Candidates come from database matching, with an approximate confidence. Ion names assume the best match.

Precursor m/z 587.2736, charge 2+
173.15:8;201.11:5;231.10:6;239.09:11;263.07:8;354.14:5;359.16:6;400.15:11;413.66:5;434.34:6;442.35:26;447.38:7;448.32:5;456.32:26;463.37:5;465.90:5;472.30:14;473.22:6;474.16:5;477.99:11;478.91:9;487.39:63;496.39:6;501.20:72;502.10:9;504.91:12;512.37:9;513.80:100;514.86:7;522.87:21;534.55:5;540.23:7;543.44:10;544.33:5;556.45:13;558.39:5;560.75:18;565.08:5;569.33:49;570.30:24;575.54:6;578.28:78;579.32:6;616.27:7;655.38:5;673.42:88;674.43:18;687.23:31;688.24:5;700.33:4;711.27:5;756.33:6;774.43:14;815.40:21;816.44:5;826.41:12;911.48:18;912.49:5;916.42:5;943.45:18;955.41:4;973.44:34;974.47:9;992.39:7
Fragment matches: 263.07 [y2 +DE] | 400.15 [y3 +H] | 501.20 [y4 +T] | 616.27 [y5 +D] | 687.23 [y6 +A] | 815.40 [y7 +K] | 916.42 [y8 +T] | 973.44 [y9 +G] | 201.11 [b2 +SL] | 359.16 [b4 +GT] | 558.39 [b6 +KA] | 673.42 [b7 +D] | 774.43 [b8 +T] | 911.48 [b9 +H] | 456.32 [b9(2+)] | 513.80 [b10(2+) +D] | 955.41 [y9-H2O] | 655.38 [b7-H2O] | 756.33 [b8-H2O] | 173.15 [a2] | 487.39 [b5 or y9(2+)] | 578.28 [prec-H2O(2+)] | 502.10 [y4 13C] | 674.43 [b7 13C] | 688.24 [y6 13C] | 816.44 [y7 13C] | 912.49 [b9 13C] | 974.47 [y9 13C]
Best hit: SLGTKADTHDE (high, 99%)
Molecular formula: C47H76N14O21 | Mass error: +1.4 ppm | Explained intensity: 64% | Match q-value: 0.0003 | Protein: Alpha-1-antitrypsin (SERPINA1, P01009) | Order taken from the database: S1-L2

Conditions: In terms of species, the sample is from Homo sapiens. The sample: method: Orbitrap Fusion Lumos, chymotrypsin digest, CID. Protease: chymotrypsin. Dissociation method: CID. Fragments were measured at unit resolution, so match them within 0.5 m/z.